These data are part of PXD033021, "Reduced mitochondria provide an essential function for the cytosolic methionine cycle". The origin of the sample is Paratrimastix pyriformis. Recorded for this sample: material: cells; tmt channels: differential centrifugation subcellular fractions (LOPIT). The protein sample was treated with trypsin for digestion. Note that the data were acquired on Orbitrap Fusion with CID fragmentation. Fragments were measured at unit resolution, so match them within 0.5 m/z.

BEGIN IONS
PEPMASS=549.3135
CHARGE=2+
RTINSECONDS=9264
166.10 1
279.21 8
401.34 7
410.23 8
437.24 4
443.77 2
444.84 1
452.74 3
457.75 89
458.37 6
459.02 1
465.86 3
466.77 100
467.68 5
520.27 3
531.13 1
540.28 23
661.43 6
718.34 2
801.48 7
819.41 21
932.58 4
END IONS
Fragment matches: [(540.28, "precursor-H2O++"), (819.41, "b6"), (279.21, "y2"), (401.34, "b2"), (801.48, "b6-H2O"), (661.43, "b4"), (932.58, "b7"), (437.24, "y4"), (520.27, "a3"), (718.34, "b5"), (166.10, "y1")]
Best candidate: [TMT6plex]-GNFIGTLF
Chance of being right: 0.99
Not ruled out: none
Calculated monoisotopic mass: 1096.6120 Da
Mass error: +0.4 ppm
Share of listed intensity explained: 28%
Cleavages seen: 5 of 7
From protein: Ribonuclease TUDOR 1 (PAPYR_394, A0ABQ8UVL2)
Residues: 583-590
Protein's organism: Paratrimastix pyriformis